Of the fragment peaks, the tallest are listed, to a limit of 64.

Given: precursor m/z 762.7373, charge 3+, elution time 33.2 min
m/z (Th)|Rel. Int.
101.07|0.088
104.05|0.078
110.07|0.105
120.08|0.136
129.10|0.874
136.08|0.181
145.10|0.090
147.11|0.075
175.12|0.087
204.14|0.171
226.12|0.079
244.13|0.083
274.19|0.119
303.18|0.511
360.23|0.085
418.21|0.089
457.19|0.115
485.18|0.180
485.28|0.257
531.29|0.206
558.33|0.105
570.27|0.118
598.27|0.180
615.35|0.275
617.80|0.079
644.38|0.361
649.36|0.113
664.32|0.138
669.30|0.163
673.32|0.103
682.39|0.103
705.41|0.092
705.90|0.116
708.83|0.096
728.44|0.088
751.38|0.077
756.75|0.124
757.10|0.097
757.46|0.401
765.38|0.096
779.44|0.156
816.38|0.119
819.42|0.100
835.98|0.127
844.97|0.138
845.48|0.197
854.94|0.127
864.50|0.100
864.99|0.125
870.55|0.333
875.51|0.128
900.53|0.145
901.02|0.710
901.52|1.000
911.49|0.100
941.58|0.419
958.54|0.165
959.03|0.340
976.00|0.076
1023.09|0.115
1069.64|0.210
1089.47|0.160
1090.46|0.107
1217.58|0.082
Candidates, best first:
#1 MTDHIAFSADKQALLLLDQR 99%
PTMs: none | Molecular formula: C100H164N28O31S | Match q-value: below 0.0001
Fragment assignments:
ion	m/z
imm(Q)	101.07
imm(M)	104.05
imm(H)	110.07
imm(F)	120.08
y1	175.12
int(DK)	244.13
y2	303.18
y3	418.21
a4	457.19
b4	485.18
y4	531.29
a5	570.27
b5	598.27
y5	644.38
b12-H2O^2	664.32
b6	669.30
b12^2	673.32
b13^2	708.83
prec-H2O^3	756.75
y6	757.46
b14^2	765.38
b7	816.38
y15-H2O^2	835.98
y15^2	844.97
y15^2 M+1	845.48
y7	870.55
y16^2	901.52
y8	941.58
y9	1069.64
b10	1089.47
b11	1217.58
Likely interfering peptide: AGLKDPGRPIGSFIFLGPTGVGK (3+), giving y1 147.11, y2 204.14, y4 360.23, b5 485.28, y6 558.33, y7 615.35, y8 728.44, y9 875.51

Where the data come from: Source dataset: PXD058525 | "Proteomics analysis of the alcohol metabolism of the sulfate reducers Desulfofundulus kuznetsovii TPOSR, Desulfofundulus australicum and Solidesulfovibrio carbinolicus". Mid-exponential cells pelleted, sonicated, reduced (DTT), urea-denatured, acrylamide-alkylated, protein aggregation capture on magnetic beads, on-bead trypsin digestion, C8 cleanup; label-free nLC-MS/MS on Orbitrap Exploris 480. Sample details: material: cells; genotype: wild type; treatment: electron donor: methanol; dose: 20 mM; medium: sulfate basal medium with cobalt and vitamin B12; time: mid-exponential phase. Proteins were proteolysed with trypsin. The measurements used Orbitrap Exploris 480 as the mass spectrometer and HCD for fragmentation.